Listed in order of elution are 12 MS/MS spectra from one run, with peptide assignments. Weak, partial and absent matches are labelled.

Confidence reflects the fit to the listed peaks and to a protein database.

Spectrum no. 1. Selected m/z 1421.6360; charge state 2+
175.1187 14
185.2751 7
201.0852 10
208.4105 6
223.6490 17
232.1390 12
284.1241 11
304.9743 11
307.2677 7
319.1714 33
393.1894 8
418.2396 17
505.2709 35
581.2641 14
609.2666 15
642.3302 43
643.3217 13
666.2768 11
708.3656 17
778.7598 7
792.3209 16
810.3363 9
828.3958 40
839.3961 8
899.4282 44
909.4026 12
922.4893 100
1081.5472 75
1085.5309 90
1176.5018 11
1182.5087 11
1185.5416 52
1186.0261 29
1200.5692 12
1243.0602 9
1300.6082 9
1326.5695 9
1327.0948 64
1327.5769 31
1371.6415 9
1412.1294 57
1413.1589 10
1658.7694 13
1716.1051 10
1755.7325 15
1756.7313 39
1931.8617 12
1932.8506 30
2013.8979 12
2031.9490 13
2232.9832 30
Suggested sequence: TSPADHGGSVGSESGGSAVDSVAGEHSVSGR selected as M+2
Conf.: 99%
Close rivals: none found
Fragment assignments: y1 175.1187; y2 232.1390; int(PAD) 284.1241; y3 319.1714; y4 418.2396; y5 505.2709; a6 581.2641; b6 609.2666; y6 642.3302; b7 666.2768; b9-H2O 792.3209; b9 810.3363; y8 828.3958; y9 899.4282; b10 909.4026; y11 1085.5309; b13 1182.5087; precursor-NH3++ 1412.1294; y18 1658.7694; b20 1755.7325; b20 13C 1756.7313; y21 1931.8617; y21 13C 1932.8506; y22-NH3 2013.8979

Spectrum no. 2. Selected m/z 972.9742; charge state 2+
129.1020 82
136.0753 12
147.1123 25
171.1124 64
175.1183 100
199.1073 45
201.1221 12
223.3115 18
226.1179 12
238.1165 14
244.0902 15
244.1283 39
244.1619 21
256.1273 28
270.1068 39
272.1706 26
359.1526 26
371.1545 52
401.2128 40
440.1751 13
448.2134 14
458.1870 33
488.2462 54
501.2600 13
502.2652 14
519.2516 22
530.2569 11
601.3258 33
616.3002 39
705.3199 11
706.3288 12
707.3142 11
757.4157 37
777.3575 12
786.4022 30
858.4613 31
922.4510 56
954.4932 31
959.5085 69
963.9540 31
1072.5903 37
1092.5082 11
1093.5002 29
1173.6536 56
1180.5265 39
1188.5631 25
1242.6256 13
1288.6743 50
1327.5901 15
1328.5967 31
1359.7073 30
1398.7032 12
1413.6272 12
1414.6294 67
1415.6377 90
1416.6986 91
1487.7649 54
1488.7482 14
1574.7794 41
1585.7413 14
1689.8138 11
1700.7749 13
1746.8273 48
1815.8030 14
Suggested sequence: TPGN(deam)SAGADTLTTGVISPER
Conf.: 99%
Close rivals: none found
Fragment assignments: a2 171.1124; y1 175.1183; b2 199.1073; int(IS) 201.1221; b3-H2O 238.1165; int(GAD) 244.0902; b3 256.1273; int(PGN(deam)) 270.1068; b4 371.1545; y3 401.2128; b5-H2O 440.1751; b5 458.1870; y4 488.2462; y5 601.3258; y7 757.4157; y8 858.4613; y19++ 922.4510; y9 959.5085; y10 1072.5903; y11 1173.6536; y12 1288.6743; b15-NH3 1327.5901; y13 1359.7073; y14-H2O 1398.7032; y15 1487.7649; y16 1574.7794; y17 1689.8138; y18 1746.8273

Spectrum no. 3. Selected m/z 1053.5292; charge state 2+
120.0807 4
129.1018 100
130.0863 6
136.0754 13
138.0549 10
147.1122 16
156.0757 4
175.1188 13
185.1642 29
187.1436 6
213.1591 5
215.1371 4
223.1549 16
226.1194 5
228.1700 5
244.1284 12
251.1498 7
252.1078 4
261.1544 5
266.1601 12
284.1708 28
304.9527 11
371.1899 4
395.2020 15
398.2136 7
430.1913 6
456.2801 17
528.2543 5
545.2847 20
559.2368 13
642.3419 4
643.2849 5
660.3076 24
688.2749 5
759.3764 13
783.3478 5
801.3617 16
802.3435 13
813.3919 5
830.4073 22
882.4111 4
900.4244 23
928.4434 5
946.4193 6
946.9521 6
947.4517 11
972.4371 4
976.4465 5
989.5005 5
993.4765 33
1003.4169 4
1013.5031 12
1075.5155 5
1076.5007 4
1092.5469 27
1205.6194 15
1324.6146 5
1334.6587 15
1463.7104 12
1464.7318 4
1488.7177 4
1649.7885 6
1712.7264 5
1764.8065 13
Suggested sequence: IVKDGEEEIVYAVDFNHK selected as M+1
Conf.: 99%
Close rivals: none found
Fragment assignments: imm(F) 120.0807; y1-H2O 129.1018; y1-NH3 130.0863; imm(Y) 136.0754; y1 147.1122; a2 185.1642; b2 213.1591; int(VK) 228.1700; int(KD) 244.1284; int(NH) 252.1078; y2-H2O 266.1601; y2 284.1708; y3 398.2136; int(KDGE) 430.1913; b4 456.2801; y4-NH3 528.2543; y4 545.2847; b6 642.3419; y5-NH3 643.2849; y5 660.3076; y6 759.3764; y7-NH3 813.3919; y7 830.4073; b8-H2O 882.4111; b8 900.4244; y16++ 946.9521; y16++ 13C 947.4517; y8-NH3 976.4465; y8 993.4765; b9 1013.5031; y9-NH3 1075.5155; y9 1092.5469; y10 1205.6194; y11 1334.6587; y12 1463.7104; y14 1649.7885; y15 1764.8065

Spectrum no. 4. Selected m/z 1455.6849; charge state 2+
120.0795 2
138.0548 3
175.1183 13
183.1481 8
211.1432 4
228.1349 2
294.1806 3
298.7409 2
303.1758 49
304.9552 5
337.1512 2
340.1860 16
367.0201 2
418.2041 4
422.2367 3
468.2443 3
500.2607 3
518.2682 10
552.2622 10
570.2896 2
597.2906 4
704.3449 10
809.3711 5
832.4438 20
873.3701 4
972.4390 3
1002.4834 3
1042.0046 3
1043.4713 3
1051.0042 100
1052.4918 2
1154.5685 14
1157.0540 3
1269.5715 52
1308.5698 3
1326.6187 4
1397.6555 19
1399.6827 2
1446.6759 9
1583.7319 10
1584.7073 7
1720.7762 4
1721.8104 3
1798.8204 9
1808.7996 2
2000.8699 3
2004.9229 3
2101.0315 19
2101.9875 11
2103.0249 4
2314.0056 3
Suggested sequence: EGAPIEPDPPVSHWKPEAVYYEDGAR selected as M+1
Conf.: 99%
Close rivals: none found
Fragment assignments: y1 175.1183; int(PI-CO) 183.1481; int(PI) 211.1432; int(PPV) 294.1806; y3 303.1758; b4-H2O 337.1512; int(PIE) 340.1860; y4 418.2041; b5 468.2443; int(PPVSH) 518.2682; int(PIEPD) 552.2622; b6 597.2906; int(PPVSHW) 704.3449; b8 809.3711; y7 873.3701; y8 972.4390; y17++ 1002.4834; y18-H2O++ 1042.0046; y9 1043.4713; y18++ 1051.0042; y20++ 1157.0540; y11 1269.5715; b13 1326.6187; y12 1397.6555; precursor-NH3++ 1446.6759; y13 1583.7319; y14 1720.7762; y18 2101.0315

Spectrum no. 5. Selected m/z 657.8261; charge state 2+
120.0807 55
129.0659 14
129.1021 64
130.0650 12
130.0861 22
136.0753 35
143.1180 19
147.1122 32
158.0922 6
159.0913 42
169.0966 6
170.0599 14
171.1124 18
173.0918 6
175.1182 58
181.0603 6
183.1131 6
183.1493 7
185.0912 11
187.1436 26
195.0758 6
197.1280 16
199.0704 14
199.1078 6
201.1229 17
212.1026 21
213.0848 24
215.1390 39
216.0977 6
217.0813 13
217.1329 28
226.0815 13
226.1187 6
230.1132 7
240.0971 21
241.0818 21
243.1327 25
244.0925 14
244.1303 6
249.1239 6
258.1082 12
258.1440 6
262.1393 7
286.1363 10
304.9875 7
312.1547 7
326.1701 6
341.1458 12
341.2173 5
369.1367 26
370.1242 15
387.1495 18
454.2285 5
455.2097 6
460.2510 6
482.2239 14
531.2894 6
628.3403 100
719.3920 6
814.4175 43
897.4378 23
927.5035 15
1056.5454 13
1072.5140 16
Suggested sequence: QEEIWPALGDR selected as M+1
Conf.: 99%
Close rivals: none found
Fragment assignments: y1-NH3 158.0922; imm(W) 159.0913; y1 175.1182; a2 230.1132; b2-H2O 240.0971; b2-NH3 241.0818; b2 258.1082; b3-H2O 369.1367; b3-NH3 370.1242; b3 387.1495; int(PALGD) 454.2285; y4 460.2510; b4-H2O 482.2239; y5 531.2894; y6 628.3403; y7 814.4175; y8 927.5035; y9 1056.5454

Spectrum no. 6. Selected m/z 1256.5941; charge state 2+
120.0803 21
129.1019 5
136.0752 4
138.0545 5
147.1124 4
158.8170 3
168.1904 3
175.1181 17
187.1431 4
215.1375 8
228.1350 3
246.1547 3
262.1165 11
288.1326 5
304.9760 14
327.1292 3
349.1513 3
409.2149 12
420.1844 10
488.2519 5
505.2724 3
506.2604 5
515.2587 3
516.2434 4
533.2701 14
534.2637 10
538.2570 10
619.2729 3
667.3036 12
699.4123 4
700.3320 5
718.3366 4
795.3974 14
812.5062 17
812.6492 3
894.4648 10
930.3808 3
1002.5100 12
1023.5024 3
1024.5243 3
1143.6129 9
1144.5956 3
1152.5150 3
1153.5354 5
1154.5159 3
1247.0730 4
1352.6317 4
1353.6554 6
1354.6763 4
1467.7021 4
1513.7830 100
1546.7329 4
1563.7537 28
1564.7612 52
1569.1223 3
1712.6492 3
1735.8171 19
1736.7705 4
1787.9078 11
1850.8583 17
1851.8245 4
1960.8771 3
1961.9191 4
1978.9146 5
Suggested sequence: ASFNLQDGNPN(deam)SLEEVKEEYAR selected as M+1
Conf.: 35%
Close rivals: ASFNLQDGN(deam)PNSLEEVKEEYAR selected as M+1 (30%); ASFNLQDGNPNSLEEVKEEYAR selected as M+2 (25%)
The 1 Da shift has two readings: isotope or deamidation.
Fragment assignments for the first candidate: imm(F) 120.0803; imm(Y) 136.0752; y1 175.1181; int(NL) 228.1350; y2 246.1547; int(FN) 262.1165; b3-H2O 288.1326; int(NPN(deam)) 327.1292; int(SFN) 349.1513; y3 409.2149; b4 420.1844; a5 505.2724; b5-H2O 515.2587; b5-NH3 516.2434; b5 533.2701; y4 538.2570; y5 667.3036; y6 795.3974; y7 894.4648; b9-NH3 930.3808; y8 1023.5024; precursor-H2O++ 1247.0730; y12 1467.7021; y13-H2O 1546.7329; y13 1564.7612; y15 1735.8171; y16 1850.8583; y17-H2O 1960.8771; y17 1978.9146

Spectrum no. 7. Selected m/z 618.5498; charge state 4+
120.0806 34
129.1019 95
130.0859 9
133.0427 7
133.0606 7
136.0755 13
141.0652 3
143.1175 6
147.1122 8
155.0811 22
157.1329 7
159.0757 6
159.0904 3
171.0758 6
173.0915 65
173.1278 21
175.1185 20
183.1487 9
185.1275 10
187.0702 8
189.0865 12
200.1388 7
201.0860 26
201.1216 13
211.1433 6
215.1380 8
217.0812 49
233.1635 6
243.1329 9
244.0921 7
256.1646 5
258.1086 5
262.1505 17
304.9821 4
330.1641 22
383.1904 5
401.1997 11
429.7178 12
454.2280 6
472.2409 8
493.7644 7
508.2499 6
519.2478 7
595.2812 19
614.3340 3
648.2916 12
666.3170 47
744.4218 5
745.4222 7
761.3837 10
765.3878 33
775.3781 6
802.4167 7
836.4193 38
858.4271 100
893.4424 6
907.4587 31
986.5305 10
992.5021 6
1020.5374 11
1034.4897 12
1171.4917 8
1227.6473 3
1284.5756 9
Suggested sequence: AEGGTGEEHDLFAGLKPLEQESR selected as M+1
Conf.: 99%
Close rivals: none found
Fragment assignments: imm(F) 120.0806; a2 173.0915; y1 175.1185; b2 201.0860; int(EGG) 244.0921; b3 258.1086; y2 262.1505; y7++ 429.7178; y8++ 493.7644; y4 519.2478; y11++ 614.3340; y5 648.2916; y13++ 744.4218; y6 761.3837; y7 858.4271; y8 986.5305; y11 1227.6473

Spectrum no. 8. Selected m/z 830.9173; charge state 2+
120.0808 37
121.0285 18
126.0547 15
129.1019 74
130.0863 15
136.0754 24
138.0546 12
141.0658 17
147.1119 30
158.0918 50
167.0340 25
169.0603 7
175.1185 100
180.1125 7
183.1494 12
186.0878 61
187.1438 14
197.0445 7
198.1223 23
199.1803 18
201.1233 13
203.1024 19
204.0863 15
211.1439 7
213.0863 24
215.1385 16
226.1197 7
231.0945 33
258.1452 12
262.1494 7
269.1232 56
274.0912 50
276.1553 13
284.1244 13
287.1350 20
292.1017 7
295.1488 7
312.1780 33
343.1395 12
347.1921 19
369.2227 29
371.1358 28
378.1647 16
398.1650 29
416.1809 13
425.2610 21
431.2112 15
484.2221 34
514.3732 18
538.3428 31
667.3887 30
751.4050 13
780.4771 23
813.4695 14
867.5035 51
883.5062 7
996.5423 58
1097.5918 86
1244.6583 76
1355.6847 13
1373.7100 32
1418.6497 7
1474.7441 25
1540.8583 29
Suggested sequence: NATEFTESLELLHR selected as M+1
Conf.: 99%
Close rivals: none found
Fragment assignments: imm(F) 120.0808; a2 158.0918; b2-NH3 169.0603; y1 175.1185; b2 186.0878; int(SL) 201.1233; b3-H2O 269.1232; b3 287.1350; y2-NH3 295.1488; y2 312.1780; int(TEF) 378.1647; b4-H2O 398.1650; b4 416.1809; y3 425.2610; int(TESL) 431.2112; y4 538.3428; y5 667.3887; y6 780.4771; y7 867.5035; y8 996.5423; y9 1097.5918; y10 1244.6583; y11-H2O 1355.6847; y11 1373.7100; y12 1474.7441

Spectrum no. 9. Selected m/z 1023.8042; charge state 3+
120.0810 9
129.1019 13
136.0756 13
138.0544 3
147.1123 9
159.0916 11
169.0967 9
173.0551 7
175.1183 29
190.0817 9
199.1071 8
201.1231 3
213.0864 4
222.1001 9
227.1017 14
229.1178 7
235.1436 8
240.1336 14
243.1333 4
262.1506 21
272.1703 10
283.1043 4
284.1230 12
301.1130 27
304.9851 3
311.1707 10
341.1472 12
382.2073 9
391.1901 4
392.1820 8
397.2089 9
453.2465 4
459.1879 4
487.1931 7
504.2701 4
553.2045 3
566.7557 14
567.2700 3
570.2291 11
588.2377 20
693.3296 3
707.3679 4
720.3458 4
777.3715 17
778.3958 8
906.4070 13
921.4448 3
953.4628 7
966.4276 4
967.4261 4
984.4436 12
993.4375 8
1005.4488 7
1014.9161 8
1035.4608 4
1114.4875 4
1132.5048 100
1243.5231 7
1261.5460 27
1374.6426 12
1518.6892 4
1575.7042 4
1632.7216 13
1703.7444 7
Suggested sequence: DGQWTPDALPAAAAAGGGSLEPEEGSELESR selected as M+1
Conf.: 99%
Close rivals: none found
Fragment assignments: imm(W) 159.0916; int(PA) 169.0967; b2 173.0551; y1 175.1183; int(TP) 199.1071; int(SL) 201.1231; int(PD) 213.0864; int(EP) 227.1017; int(PAA) 240.1336; int(LE) 243.1333; y2 262.1506; b3-H2O 283.1043; int(PDA) 284.1230; b3 301.1130; int(PAAA) 311.1707; int(PAAAA) 382.2073; y3 391.1901; int(PDAL) 397.2089; int(PAAAAA) 453.2465; b4 487.1931; y4 504.2701; y10++ 566.7557; b5-H2O 570.2291; b5 588.2377; y6 720.3458; y7 777.3715; y8 906.4070; b9-H2O 966.4276; b9-NH3 967.4261; b9 984.4436; y9 1035.4608; y10-H2O 1114.4875; y10 1132.5048; y11-H2O 1243.5231; y11 1261.5460; y12 1374.6426; y14 1518.6892; y15 1575.7042; y16 1632.7216; y17 1703.7444

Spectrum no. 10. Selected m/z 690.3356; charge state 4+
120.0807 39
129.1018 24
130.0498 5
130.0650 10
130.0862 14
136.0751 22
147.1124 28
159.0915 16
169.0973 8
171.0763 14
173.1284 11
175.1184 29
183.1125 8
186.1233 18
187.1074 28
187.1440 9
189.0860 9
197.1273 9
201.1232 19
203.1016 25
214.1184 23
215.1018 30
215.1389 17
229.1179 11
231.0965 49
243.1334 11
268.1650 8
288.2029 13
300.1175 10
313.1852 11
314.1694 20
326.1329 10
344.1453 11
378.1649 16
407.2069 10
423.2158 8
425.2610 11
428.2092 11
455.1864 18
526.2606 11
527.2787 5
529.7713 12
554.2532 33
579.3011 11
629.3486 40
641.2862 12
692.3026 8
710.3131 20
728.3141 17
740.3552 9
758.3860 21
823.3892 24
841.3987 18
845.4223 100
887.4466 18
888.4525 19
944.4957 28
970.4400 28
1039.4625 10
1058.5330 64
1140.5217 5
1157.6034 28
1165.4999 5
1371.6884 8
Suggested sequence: TESHVSSLESTEVDVVNVSEGFHLR selected as M+1
Conf.: 99%
Close rivals: none found
Fragment assignments: imm(F) 120.0807; int(VS-H2O) 169.0973; int(ST-H2O) 171.0763; int(SL-CO) 173.1284; y1 175.1184; int(SL-H2O) 183.1125; int(VN-CO) 186.1233; int(VS) 187.1074; int(ST) 189.0860; int(SL) 201.1232; a2 203.1016; int(VN) 214.1184; int(VD) 215.1018; int(LE-CO) 215.1389; int(EV) 229.1179; b2 231.0965; int(LE) 243.1334; y2 288.2029; b3-H2O 300.1175; int(VVN) 313.1852; int(VDV) 314.1694; int(EVD-H2O) 326.1329; int(EVD) 344.1453; y7++ 423.2158; y3 425.2610; int(DVVN) 428.2092; b4 455.1864; a5 526.2606; y9++ 529.7713; b5 554.2532; y10++ 579.3011; y5 629.3486; b6 641.2862; b7-H2O 710.3131; b7 728.3141; y6 758.3860; b8-H2O 823.3892; b8 841.3987; y7 845.4223; y8 944.4957; b9 970.4400; b10-H2O 1039.4625; y9 1058.5330; b11-H2O 1140.5217; y10 1157.6034; y12 1371.6884

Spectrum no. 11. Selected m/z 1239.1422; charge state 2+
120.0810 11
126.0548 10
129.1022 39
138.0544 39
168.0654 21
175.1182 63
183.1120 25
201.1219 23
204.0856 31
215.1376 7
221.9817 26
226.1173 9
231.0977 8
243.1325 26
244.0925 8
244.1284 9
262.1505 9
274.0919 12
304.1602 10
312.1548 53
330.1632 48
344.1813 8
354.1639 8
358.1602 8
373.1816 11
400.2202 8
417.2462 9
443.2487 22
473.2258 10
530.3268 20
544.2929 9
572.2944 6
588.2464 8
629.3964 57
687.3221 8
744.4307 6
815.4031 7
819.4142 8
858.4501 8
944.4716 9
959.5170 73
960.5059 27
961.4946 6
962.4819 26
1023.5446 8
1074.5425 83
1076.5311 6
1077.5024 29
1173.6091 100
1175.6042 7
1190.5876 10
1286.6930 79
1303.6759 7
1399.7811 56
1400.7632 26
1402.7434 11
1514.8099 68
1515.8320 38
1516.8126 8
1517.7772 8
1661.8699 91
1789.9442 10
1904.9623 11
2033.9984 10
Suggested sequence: VTELEDKFDLLVDTNDVILER selected as M+1
Conf.: 99%
Close rivals: none found
Fragment assignments: imm(F) 120.0810; y1 175.1182; b2-H2O 183.1120; b2 201.1219; int(EL-CO) 215.1376; int(TE) 231.0977; int(EL) 243.1325; int(DK) 244.1284; y2 304.1602; b3-H2O 312.1548; b3 330.1632; int(TEL) 344.1813; int(LED) 358.1602; y3-NH3 400.2202; y3 417.2462; b4 443.2487; int(TELE) 473.2258; y4 530.3268; a5 544.2929; b5 572.2944; y5 629.3964; b6 687.3221; y6 744.4307; b7 815.4031; b8-H2O 944.4716; y8 959.5170; b8 962.4819; y9 1074.5425; b9 1077.5024; y10 1173.6091; b10 1190.5876; y11 1286.6930; b11 1303.6759; y12 1399.7811; b12 1402.7434; y13 1514.8099; b13 1517.7772; y14 1661.8699; y15 1789.9442; y16 1904.9623; y17 2033.9984

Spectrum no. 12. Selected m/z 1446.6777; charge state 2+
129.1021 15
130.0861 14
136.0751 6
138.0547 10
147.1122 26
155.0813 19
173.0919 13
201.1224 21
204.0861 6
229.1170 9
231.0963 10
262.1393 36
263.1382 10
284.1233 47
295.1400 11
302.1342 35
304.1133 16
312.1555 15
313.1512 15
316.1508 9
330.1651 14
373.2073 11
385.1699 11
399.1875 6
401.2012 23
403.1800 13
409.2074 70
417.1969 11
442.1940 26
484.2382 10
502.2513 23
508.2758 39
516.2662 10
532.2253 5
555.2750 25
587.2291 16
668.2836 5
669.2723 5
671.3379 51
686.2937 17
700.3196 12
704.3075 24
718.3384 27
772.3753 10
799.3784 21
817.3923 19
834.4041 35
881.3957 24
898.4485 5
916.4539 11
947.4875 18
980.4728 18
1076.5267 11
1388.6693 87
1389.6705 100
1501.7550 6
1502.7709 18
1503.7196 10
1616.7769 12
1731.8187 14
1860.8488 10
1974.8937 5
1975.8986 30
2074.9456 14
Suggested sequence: ATEVTSDLVDEDN(deam)LPSQELYYVFDK selected as M+1
Conf.: 90%
Close rivals: none found
Fragment assignments: y1-H2O 129.1021; y1-NH3 130.0861; imm(Y) 136.0751; y1 147.1122; b2-H2O 155.0813; b2 173.0919; int(VT) 201.1224; int(EV) 229.1170; int(TE) 231.0963; y2 262.1393; int(YV) 263.1382; b3-H2O 284.1233; int(PSQ-H2O) 295.1400; b3 302.1342; int(TSD) 304.1133; int(TEV-H2O) 312.1555; int(PSQ) 313.1512; int(SDL) 316.1508; int(TEV) 330.1651; a4 373.2073; b4 401.2012; int(VTSD) 403.1800; y3 409.2074; int(EVTS) 417.1969; int(PSQE) 442.1940; b5-H2O 484.2382; b5 502.2513; y4 508.2758; int(PSQEL) 555.2750; y5 671.3379; b7-H2O 686.2937; b7 704.3075; int(PSQELY) 718.3384; b8-H2O 799.3784; b8 817.3923; y6 834.4041; b9-H2O 898.4485; b9 916.4539; y7 947.4875; y8 1076.5267; y11 1388.6693; y11 13C 1389.6705; y12 1501.7550; y12 13C 1502.7709; y13 1616.7769; y14 1731.8187; y15 1860.8488; y17 2074.9456

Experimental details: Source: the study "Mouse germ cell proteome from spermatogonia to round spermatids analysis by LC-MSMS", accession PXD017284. Taxon: Mus musculus. Sample details: material: male germ cells; fraction: fraction 1. Digestion: trypsin. The fragmentation method was HCD, and the measurements were made on Q Exactive HF.